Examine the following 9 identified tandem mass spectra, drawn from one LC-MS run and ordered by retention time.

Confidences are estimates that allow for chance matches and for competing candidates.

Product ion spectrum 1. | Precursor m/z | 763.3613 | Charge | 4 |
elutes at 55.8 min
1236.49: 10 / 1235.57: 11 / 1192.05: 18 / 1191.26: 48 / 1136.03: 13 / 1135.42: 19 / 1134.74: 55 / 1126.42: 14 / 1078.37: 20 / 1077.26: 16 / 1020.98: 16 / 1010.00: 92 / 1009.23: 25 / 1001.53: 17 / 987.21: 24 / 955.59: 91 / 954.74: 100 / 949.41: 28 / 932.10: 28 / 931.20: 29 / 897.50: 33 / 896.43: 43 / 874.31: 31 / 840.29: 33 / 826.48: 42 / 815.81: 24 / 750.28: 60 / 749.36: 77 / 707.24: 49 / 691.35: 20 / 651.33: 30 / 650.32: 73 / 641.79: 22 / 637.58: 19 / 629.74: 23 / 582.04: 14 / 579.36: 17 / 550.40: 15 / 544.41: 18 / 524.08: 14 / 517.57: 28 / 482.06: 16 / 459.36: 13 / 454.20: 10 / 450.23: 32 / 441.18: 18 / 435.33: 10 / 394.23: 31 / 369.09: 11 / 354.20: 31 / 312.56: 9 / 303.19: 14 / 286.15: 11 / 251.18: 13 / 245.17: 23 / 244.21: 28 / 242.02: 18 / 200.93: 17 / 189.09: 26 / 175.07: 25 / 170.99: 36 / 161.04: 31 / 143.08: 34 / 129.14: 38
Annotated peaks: 161.04 a(2); 170.99 b(2)-H2O; 175.07 y(1); 189.09 b(2); 242.02 b(3)-H2O; 286.15 y(2)-NH3; 303.19 y(2); 450.23 y(3); 579.36 y(4); 637.58 y(15)+++; 650.32 y(5); 651.33 y(5) 13C; 749.36 y(6); 840.29 b(9); 896.43 y(7); 931.20 y(24)+++; 1078.37 b(20)++; 1134.74 y(19)++; 1191.26 y(20)++
Peptide: STAGDTHLGGEDFDNRMVNHFVAEFKR
How sure: confident, 99%
Modified residues: none | Precursor mass error: +2.0 ppm

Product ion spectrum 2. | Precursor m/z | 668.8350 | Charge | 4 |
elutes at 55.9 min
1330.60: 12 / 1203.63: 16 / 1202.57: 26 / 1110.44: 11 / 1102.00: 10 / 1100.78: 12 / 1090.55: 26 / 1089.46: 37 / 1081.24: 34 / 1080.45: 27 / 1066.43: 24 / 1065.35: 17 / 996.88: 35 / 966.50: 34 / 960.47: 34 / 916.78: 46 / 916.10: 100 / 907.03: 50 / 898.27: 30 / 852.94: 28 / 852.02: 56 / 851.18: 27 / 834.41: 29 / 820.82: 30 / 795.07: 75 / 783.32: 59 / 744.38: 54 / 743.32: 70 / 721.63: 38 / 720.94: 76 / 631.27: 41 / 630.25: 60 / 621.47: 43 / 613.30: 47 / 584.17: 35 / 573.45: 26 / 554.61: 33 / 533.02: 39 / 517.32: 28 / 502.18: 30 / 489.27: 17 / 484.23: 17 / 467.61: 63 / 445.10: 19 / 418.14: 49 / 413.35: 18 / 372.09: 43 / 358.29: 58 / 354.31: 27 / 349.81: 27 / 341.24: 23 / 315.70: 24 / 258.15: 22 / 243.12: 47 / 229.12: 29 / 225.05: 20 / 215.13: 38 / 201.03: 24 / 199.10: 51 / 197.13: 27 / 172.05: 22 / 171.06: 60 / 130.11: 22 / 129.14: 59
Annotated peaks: 129.14 y(1)-H2O; 258.15 y(2)-NH3; 315.70 b(5)++; 372.09 b(6)++; 484.23 y(4)-H2O; 502.18 y(4); 573.45 y(5); 630.25 b(5); 743.32 b(6); 795.07 y(13)++; 851.18 y(14)++; 916.10 y(15)++; 960.47 y(8); 1066.43 b(9)-H2O; 1089.46 y(9); 1090.55 y(9) 13C; 1202.57 y(10); 1203.63 y(10) 13C; 1330.60 y(11)
Peptide: KMQQNIVELEEQLEEEEAARQK
How sure: confident, 99%
Modified residues: none | Precursor mass error: -0.5 ppm

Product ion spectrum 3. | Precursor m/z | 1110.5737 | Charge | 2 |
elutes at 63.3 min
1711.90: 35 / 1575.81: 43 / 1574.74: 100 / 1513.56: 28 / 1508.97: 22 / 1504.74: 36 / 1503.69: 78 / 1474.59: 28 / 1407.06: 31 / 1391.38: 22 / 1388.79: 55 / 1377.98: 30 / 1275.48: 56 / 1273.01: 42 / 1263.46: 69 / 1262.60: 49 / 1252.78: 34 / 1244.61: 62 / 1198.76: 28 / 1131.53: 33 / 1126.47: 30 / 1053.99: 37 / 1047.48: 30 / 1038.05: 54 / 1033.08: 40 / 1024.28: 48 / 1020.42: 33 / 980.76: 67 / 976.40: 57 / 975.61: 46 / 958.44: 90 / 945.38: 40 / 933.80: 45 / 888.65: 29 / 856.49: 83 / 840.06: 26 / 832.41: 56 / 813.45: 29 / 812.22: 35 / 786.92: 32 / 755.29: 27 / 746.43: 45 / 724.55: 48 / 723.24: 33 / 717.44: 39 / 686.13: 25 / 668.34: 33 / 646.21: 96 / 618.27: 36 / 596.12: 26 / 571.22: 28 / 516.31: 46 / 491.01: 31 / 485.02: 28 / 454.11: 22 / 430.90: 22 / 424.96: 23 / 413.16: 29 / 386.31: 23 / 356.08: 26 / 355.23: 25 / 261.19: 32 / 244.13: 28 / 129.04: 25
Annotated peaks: 129.04 y(1)-H2O; 244.13 b(2)-NH3; 261.19 b(2); 516.31 y(4); 618.27 a(5); 646.21 b(5); 686.13 y(12)-H2O++; 717.44 b(6); 746.43 y(6); 832.41 b(7); 856.49 y(15)++; 945.38 b(8); 958.44 y(8); 1053.99 y(18)++; 1131.53 b(10)-H2O; 1244.61 b(11)-H2O; 1262.60 b(11); 1275.48 y(11); 1388.79 y(12); 1474.59 b(13); 1503.69 y(13); 1504.74 y(13) 13C; 1574.74 y(14); 1711.90 y(15)
Peptide: LFTFHADICTLPDTEKQIK
How sure: confident, 99%
Modified residues: none | Precursor mass error: +1.4 ppm | Taxon: Bos taurus

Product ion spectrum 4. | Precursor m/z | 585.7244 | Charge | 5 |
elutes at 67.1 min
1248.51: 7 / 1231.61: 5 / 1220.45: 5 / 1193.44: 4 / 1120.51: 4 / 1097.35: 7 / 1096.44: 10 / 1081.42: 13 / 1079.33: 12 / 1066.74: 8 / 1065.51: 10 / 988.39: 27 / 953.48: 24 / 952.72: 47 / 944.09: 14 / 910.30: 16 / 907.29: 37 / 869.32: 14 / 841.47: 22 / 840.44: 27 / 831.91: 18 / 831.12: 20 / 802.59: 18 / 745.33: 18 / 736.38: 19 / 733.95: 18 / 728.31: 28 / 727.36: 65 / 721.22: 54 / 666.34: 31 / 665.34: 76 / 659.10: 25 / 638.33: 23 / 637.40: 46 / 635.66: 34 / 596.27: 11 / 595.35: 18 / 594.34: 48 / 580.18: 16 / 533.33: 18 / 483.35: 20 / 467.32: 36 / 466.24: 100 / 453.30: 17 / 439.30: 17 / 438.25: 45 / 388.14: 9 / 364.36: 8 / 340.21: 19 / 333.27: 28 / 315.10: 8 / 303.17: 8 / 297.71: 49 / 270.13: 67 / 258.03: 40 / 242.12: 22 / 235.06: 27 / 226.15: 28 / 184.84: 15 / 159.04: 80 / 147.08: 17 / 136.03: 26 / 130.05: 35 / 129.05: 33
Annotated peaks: 129.05 a(1) or y(1)-H2O; 130.05 y(1)-NH3; 136.03 b(2)++; 147.08 y(1); 159.04 Imm-W; 242.12 a(2); 270.13 b(2); 297.71 b(5)++; 333.27 b(6)++; 364.36 y(6)++; 388.14 y(3); 438.25 a(4); 466.24 b(4); 467.32 b(4) 13C; 483.35 y(4)-H2O; 533.33 y(9)++; 594.34 b(5); 595.35 b(5) 13C; 635.66 y(17)+++; 637.40 a(6); 659.10 y(18)+++; 665.34 b(6); 666.34 b(6) 13C; 727.36 y(6); 728.31 y(6) 13C; 733.95 y(13)++; 736.38 a(7); 802.59 y(14)++; 831.12 y(15)++; 840.44 y(7); 952.72 y(17)++; 988.39 y(18)++; 1065.51 y(9); 1081.42 y(19)++
Peptide: RIPVQAVWAGWGHASENPKLPELLQK
How sure: confident, 99%
Modified residues: none | Precursor mass error: +1.2 ppm | Taxon: Xenopus laevis

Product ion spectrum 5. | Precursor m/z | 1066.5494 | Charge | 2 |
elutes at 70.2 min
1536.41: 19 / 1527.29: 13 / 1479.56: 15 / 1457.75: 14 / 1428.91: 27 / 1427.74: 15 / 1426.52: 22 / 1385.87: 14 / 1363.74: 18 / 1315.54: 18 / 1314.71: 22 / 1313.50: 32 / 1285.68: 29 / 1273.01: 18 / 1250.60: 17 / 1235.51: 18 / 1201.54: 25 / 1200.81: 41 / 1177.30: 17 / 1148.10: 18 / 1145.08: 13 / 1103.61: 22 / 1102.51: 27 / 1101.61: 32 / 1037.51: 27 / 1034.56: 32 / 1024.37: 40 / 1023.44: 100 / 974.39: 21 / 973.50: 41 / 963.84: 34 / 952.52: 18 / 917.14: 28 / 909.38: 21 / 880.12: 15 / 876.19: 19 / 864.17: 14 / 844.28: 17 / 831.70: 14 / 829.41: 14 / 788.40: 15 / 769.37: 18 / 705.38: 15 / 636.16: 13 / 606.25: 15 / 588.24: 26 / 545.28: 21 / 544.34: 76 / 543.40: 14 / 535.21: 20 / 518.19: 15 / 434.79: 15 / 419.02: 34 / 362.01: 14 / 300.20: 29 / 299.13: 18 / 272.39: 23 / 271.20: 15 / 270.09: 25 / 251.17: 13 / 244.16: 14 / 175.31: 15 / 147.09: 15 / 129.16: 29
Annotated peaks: 175.31 y(1); 518.19 b(5)-NH3; 535.21 b(5); 588.24 b(6)-H2O; 606.25 b(6); 705.38 b(7); 788.40 y(8)-NH3; 973.50 y(10); 974.39 y(10) 13C; 1023.44 y(21)++; 1101.61 y(12); 1102.51 y(12) 13C; 1200.81 y(13)
Peptide: SGYNLAVLNVGAPAAGM[Oxidation]NAAVR
How sure: fairly confident, 90%
Modified residues: oxidation on M17 | Precursor mass error: -0.1 ppm

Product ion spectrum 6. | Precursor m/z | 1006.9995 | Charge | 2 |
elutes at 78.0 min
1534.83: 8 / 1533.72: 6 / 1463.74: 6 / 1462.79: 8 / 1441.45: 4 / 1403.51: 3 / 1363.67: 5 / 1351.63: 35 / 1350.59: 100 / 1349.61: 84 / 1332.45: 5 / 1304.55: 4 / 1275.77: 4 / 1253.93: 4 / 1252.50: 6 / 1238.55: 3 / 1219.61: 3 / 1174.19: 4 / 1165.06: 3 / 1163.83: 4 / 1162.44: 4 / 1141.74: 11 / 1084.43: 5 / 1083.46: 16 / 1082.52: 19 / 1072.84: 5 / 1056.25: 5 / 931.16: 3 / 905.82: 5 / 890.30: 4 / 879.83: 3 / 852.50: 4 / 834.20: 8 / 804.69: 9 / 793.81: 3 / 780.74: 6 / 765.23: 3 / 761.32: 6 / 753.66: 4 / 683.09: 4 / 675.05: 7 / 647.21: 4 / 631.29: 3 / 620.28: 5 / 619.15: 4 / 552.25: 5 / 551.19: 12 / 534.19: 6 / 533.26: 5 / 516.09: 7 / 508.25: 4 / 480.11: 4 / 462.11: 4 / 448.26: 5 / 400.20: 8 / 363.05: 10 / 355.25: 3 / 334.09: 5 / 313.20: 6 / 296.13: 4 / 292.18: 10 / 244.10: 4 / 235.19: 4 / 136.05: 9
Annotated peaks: 136.05 Imm-Y; 334.09 b(3)-H2O; 400.20 y(3); 462.11 b(4)-H2O; 480.11 b(4); 533.26 b(5)-H2O; 534.19 b(5)-NH3; 551.19 b(5); 552.25 b(5) 13C; 620.28 y(5); 647.21 b(6)-NH3; 761.32 b(7); 765.23 y(6)-H2O; 1082.52 y(9) or b(11)-NH3; 1252.50 y(11); 1349.61 y(12); 1462.79 y(13); 1463.74 y(13) 13C; 1533.72 y(14)
Peptide: STYQALPGLPAMYGYPQR
How sure: fairly confident, 90%
Modified residues: none | Precursor mass error: +0.9 ppm

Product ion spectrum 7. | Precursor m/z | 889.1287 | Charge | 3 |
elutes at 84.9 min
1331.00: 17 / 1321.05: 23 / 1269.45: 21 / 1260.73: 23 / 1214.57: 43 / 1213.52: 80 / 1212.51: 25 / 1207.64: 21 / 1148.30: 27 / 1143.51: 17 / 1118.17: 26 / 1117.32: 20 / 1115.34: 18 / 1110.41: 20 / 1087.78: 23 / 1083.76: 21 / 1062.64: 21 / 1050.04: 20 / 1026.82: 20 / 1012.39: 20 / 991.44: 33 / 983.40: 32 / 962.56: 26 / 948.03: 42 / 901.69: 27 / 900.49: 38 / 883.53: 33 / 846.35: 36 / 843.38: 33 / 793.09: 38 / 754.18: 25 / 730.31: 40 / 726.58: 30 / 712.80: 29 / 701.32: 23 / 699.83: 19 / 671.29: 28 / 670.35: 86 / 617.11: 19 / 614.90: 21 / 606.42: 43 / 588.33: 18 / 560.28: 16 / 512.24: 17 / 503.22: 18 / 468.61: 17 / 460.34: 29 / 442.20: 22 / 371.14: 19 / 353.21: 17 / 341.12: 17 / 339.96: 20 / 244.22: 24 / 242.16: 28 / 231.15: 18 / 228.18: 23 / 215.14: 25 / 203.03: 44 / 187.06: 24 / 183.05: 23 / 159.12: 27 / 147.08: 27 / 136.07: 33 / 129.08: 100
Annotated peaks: 129.08 y(1)-H2O; 147.08 y(1); 242.16 b(2); 353.21 b(3)-H2O; 371.14 b(3); 442.20 y(4)-H2O; 460.34 y(4); 606.42 b(11)++; 670.35 b(12)++; 701.32 y(6); 846.35 b(8); 900.49 y(8); 983.40 b(18)++; 1148.30 y(21)++; 1212.51 y(22)++; 1213.52 y(11); 1214.57 y(11) 13C; 1269.45 y(23)++
Peptide: KLEGDSTDLHDQIAELQAQIAELK
How sure: fairly confident, 90%
Modified residues: none | Precursor mass error: +1.4 ppm

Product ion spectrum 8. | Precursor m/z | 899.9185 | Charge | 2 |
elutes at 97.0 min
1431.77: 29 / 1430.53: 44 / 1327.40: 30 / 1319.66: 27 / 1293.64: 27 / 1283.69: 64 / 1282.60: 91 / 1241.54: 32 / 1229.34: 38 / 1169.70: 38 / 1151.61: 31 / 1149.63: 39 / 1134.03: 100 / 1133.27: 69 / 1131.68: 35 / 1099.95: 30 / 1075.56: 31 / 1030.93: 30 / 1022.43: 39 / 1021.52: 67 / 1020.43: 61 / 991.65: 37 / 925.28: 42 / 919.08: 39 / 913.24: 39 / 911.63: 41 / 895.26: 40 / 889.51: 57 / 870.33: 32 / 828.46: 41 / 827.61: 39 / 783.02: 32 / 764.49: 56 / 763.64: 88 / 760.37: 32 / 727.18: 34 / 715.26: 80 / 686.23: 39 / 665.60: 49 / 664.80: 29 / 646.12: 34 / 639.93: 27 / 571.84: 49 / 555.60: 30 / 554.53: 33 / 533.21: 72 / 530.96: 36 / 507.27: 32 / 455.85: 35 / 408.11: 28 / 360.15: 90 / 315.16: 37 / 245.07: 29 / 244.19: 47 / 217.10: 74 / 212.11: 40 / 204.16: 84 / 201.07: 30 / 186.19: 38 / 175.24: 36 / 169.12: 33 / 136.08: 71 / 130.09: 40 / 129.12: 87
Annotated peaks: 129.12 y(1)-H2O; 204.16 y(2); 533.21 y(5); 715.26 y(12)++; 760.37 y(7); 889.51 y(8); 1020.43 y(9); 1282.60 y(11); 1283.69 y(11) 13C
Peptide: ASNPFDFMENISLEGK
How sure: confident, 98%
Modified residues: none | Precursor mass error: -1.1 ppm

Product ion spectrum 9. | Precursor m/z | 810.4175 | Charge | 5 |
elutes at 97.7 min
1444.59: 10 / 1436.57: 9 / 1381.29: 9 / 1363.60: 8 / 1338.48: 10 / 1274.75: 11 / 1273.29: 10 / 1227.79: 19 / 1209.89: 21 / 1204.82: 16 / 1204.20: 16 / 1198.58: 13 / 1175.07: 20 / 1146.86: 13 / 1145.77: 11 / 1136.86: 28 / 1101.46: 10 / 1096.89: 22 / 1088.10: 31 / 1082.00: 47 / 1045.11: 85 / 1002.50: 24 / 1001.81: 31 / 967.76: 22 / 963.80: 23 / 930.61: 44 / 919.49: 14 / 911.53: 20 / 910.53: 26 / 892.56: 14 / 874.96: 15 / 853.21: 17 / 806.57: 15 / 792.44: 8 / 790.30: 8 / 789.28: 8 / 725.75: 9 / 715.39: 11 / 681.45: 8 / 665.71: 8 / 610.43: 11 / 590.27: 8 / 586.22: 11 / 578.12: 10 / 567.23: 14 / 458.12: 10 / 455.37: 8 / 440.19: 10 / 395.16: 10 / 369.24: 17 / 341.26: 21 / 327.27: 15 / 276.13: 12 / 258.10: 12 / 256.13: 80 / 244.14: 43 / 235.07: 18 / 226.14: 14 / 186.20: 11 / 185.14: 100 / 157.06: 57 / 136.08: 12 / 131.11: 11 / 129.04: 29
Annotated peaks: 157.06 a(2); 185.14 b(2); 226.14 y(2)-H2O; 244.14 y(2); 256.13 b(3); 341.26 a(4); 369.24 b(4); 440.19 b(5); 458.12 y(4); 715.39 y(6); 789.28 b(8); 874.96 y(14)++; 892.56 y(22)+++; 910.53 y(15)++; 930.61 y(23)+++; 1001.81 y(25)+++; 1145.77 y(19)++; 1209.89 y(20)++; 1338.48 y(22)++; 1444.59 y(24)++
Peptide: LAALASDFQEDVLQEKVEEIAEQEHFLLHQETLPK
How sure: confident, 99%
Modified residues: none | Precursor mass error: +0.8 ppm | Taxon: Xenopus laevis

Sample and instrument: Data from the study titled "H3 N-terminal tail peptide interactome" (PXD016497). Taxonomy: Xenopus laevis. Conditions of this sample: material: egg extract; extract: biotinylated H3.3 N-terminal tail peptide pull-down, streptavidin beads. enzyme=trypsin. Fragmentation by HCD; spectra measured on Orbitrap Fusion. Expect fragment mass errors of up to 0.5 m/z.